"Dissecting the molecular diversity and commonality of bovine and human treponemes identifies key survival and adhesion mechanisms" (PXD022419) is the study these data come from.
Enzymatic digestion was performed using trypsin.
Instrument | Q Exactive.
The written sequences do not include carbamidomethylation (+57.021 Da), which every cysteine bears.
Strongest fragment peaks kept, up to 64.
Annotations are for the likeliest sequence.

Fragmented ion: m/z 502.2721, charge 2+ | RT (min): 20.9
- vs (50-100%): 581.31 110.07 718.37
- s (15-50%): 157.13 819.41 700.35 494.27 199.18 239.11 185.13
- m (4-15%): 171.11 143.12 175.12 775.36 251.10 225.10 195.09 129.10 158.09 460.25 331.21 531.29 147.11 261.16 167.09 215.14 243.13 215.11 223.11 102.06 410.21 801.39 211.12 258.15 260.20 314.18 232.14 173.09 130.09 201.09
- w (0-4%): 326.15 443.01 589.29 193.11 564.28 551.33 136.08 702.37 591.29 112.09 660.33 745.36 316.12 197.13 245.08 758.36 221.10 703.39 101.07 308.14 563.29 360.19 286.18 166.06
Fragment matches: y(1) +R (175.12) | y(2) +G (232.14) | y(3) +V (331.21) | y(4) +Y (494.27) | y(5) +S (581.31) | y(6) +H (718.37) | y(7) +T (819.41) | y(7)++ (410.21) | b(2) +AL (185.13) | b(3) +T (286.18) | y(1)-NH3 (158.09) | y(2)-NH3 (215.11) | y(3)-NH3 (314.18) | y(5)-H2O (563.29) | y(5)-NH3 (564.28) | y(6)-H2O (700.35) | a(2) (157.13) | int LT-H2O (197.13) | int TH-CO (211.12) | int LT (215.14) | int TH-H2O (221.10) | int SY-CO (223.11) | int HS (225.10) | int TH (239.11) | int SY (251.10) | int THS-H2O (308.14) | int THS (326.15) | imm H (110.07) | imm R-NH3 (112.09) | imm Y (136.08)
Leading candidate: ALTHSYVGR (confidence 0.99)
Monoisotopic mass: 1002.5247 Da
Error: +4.9 ppm
Bonds covered: 7 of 8
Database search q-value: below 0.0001
Residues the ladder does not order: A1-L2
Probably co-isolated: LIDEAGQQK/2 at m/z 501.27, with y(1) (147.11) | y(4) (460.25) | y(5) (531.29) | y(6) (660.33) | y(7) (775.36)